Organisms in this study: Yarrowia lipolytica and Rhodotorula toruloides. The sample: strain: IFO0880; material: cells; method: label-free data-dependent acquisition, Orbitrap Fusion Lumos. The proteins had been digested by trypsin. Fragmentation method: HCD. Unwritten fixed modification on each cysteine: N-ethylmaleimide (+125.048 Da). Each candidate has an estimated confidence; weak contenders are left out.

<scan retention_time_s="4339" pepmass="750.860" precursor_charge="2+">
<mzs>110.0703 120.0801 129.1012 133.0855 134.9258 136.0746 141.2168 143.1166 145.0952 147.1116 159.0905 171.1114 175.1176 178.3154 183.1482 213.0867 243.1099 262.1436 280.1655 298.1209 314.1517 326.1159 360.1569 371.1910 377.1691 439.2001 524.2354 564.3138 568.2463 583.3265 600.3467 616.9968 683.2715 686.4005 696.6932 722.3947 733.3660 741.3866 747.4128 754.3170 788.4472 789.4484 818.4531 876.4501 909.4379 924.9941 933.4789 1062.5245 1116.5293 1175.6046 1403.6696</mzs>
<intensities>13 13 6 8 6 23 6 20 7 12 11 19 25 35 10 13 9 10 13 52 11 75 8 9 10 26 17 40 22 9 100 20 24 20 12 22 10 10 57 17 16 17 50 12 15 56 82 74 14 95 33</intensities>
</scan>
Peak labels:
ion	m/z
y1 +R	175.1176
y5	600.3467
y6 +F	747.4128
y7 +A	818.4531
y8 +D	933.4789
y9 +E	1062.5245
y10 +L	1175.6046
y11 +C	1403.6696
b2 +PC	326.1159
b3 +L	439.2001
b4 +E	568.2463
b5 +D	683.2715
b6 +A	754.3170
y5-NH3	583.3265
a2	298.1209
Imm-F	120.0801
Assignment: PCLEDAFPIQSR (firm)
PTMs: only the fixed ones
Calculated mass: 1499.7079 Da
Backbone bonds with an ion: 8 of 11
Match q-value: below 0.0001
Precursor neutral mass: 1499.705 Da
Order not fixed by the main ion series: P8-S11